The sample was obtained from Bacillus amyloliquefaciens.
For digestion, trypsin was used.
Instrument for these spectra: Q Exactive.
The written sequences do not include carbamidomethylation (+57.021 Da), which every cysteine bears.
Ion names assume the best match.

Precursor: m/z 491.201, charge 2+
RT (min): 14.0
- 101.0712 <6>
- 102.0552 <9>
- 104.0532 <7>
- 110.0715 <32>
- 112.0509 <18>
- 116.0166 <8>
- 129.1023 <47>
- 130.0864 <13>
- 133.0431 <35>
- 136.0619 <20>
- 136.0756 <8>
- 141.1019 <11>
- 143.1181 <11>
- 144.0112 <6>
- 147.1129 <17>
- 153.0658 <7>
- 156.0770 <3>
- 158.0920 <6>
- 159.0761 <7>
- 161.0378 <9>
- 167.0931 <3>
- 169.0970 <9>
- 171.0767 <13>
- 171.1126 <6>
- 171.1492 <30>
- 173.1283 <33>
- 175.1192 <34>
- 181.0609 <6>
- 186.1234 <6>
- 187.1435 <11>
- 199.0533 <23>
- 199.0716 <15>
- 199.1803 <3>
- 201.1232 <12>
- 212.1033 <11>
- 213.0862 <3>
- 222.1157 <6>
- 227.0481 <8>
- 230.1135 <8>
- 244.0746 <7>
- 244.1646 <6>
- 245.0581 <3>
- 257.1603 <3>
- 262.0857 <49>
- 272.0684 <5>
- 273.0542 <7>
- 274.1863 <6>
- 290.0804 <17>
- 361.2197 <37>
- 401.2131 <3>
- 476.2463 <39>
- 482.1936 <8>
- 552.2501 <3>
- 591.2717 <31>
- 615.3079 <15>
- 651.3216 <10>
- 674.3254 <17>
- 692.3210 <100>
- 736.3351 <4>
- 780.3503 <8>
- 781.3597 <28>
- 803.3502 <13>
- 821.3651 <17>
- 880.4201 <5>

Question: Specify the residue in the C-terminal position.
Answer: The residue is arginine (R).

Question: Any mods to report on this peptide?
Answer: No, there is none to report.

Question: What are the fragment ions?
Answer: {"immonium E": 102.0552, "a1": 133.0431, "y1-NH3": 158.0920, "y1": 175.1192, "y4-NH3^2+": 230.1135, "y2-NH3": 257.1603, "a2": 262.0857, "b2-H2O": 272.0684, "y2": 274.1863, "b2": 290.0804, "y3": 361.2197, "y4": 476.2463, "prec-H2O^2+": 482.1936, "y5": 591.2717, "y6": 692.3210, "y7-H2O": 803.3502, "y7": 821.3651}

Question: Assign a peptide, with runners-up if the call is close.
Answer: CETDDSVR (prob. 99%)

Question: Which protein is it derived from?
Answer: Enoyl-CoA hydratase (PV946_03795, A0AAP3YBY7), residues 40 to 47.

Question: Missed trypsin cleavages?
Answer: Count: 0.

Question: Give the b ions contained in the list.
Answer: b2.

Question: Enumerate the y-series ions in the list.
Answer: y1, y2, y3, y4, y5, y6 and y7.